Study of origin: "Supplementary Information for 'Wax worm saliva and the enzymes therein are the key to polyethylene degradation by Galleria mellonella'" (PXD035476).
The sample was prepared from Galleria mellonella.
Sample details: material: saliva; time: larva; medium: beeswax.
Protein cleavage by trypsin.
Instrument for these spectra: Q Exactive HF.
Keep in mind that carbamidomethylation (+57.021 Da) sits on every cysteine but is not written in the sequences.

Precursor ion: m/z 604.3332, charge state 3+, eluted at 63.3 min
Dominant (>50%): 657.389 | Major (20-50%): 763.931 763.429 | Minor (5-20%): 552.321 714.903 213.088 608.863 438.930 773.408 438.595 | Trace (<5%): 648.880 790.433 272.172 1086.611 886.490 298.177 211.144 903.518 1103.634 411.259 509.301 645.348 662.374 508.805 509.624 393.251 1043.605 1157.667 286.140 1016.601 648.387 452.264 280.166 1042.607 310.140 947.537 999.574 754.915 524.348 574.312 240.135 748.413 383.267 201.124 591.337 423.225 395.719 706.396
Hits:
- GDIPDPLSLIQAYRPR, 99%
Mods: none; Mass error: +2.2 ppm; Share of listed intensity explained: 91%; Order not fixed by the main ion series: G1-I3, Y13-R14, P15-R16
Ion assignments:
- y2, 272.17
- y4, 591.34
- y5, 662.37
- y6, 790.43
- y6^2+, 395.72
- y7, 903.52
- y7^2+, 452.26
- y8, 1016.60
- y8^2+, 508.81
- y9, 1103.63
- y9^2+, 552.32
- y10^2+, 608.86
- y11^2+, 657.39
- y12^2+, 714.90
- y13^2+, 763.43
- b3, 286.14
- y4-17, 574.31
- y5-17, 645.35
- y6-17, 773.41
- y7-17, 886.49
- y8-17, 999.57
- y9-17, 1086.61
- y11-18^2+, 648.39
- y11-17^2+, 648.88
- y12-17^2+, 706.40
- y13-17^2+, 754.92
- internal LS, 201.12
- internal IP, 211.14
- internal PD, 213.09
- internal PLS-18, 280.17
- internal PLS, 298.18
- internal PDP, 310.14
- internal PLSL, 411.26
- internal IPDP, 423.23
- internal PLSLI, 524.35
- y13^2+ 13C, 763.93